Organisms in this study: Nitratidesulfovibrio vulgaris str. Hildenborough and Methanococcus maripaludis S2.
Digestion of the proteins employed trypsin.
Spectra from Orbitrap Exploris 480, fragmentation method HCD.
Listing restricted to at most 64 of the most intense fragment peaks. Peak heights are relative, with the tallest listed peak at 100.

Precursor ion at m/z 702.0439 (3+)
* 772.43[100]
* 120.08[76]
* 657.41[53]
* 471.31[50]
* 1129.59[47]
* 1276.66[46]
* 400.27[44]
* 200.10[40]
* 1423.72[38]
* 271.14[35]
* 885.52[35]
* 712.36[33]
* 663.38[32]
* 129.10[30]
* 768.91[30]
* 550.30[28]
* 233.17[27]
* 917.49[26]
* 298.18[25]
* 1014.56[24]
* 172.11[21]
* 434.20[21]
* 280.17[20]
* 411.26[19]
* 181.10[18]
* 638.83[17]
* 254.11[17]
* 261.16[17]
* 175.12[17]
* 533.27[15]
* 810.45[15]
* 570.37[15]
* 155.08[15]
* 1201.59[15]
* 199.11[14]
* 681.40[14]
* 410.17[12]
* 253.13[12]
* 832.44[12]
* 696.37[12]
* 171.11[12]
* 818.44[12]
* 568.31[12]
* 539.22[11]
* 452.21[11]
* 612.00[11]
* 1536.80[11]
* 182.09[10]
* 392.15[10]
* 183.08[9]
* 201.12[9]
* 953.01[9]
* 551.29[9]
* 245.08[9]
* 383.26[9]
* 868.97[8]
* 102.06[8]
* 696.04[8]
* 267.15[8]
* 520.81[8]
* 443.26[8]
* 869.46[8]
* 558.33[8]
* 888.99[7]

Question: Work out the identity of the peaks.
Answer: y1 at 175.12, y3 at 400.27, y4 at 471.31, y5 at 570.37, y6 at 657.41, y7 at 772.43, y8 at 885.52, y8^2 at 443.26, y9 at 1014.56, y10 at 1129.59, y11 at 1276.66, y11^2 at 638.83, y12 at 1423.72, y12^2 at 712.36, y13 at 1536.80, y13^2 at 768.91, y14^2 at 818.44, y15^2 at 868.97, y16^2 at 917.49, y16^3 at 612.00, y17^2 at 953.01, b2 at 200.10, b3 at 271.14, b6 at 568.31, b7 at 681.40, b2-H2O at 182.09, b2-NH3 at 183.08, b3-H2O at 253.13, b3-NH3 at 254.11, b5-NH3 at 452.21, b6-H2O at 550.30, b7-H2O at 663.38, b8-H2O at 810.45, b11-H2O at 1201.59, a2 at 172.11, prec-H2O^3 at 696.04, prec-NH3^3 at 696.37, int(VA) at 171.11, int(PT-H2O) at 181.10, int(PT) at 199.11, int(TV) at 201.12, int(IF-CO) at 233.17, int(DE) at 245.08, int(IF) at 261.16, int(PTV-H2O) at 280.17, int(PTV) at 298.18, int(FDE) at 392.15, int(FFD) at 410.17, int(PTVI) at 411.26, int(FFDE) at 539.22, int(PTVIF) at 558.33, E immonium at 102.06, F immonium at 120.08

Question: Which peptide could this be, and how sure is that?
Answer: QAAPTVIFFDEIDSVAPKR
Posterior probability: 99%